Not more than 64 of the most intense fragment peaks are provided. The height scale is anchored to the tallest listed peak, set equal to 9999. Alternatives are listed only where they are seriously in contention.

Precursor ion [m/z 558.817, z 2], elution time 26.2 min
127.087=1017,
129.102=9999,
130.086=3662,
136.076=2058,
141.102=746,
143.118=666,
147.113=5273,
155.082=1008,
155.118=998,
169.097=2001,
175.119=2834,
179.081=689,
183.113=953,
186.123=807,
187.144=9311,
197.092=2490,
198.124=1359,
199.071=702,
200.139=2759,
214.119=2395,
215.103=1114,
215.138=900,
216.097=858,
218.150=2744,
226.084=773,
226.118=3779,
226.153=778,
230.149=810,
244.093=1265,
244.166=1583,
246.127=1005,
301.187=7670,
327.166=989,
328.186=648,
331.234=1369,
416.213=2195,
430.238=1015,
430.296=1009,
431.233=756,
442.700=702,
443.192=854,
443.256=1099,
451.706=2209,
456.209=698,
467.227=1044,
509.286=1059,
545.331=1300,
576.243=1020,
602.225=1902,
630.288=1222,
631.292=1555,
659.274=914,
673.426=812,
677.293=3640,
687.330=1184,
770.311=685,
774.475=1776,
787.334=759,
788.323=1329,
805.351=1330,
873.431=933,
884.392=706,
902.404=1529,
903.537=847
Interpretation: VNETKDVLAK (confident, 99%)
Modified residues: none | Matched intensity: 35% | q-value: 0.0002 | Neutral mass: 1115.619 Da | Order not fixed by the main ion series: none
Labelled peaks: 129.102 (y1-H2O); 130.086 (y1-NH3); 147.113 (y1); 186.123 (a2); 197.092 (b2-NH3); 200.139 (y2-H2O); 214.119 (b2); 218.150 (y2); 328.186 (int(DVL)); 331.234 (y3); 443.256 (y8-H2O++); 509.286 (y9++); 545.331 (y5); 673.426 (y6); 687.330 (b6); 774.475 (y7)

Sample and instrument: Digest: trypsin. Recorded on Q Exactive.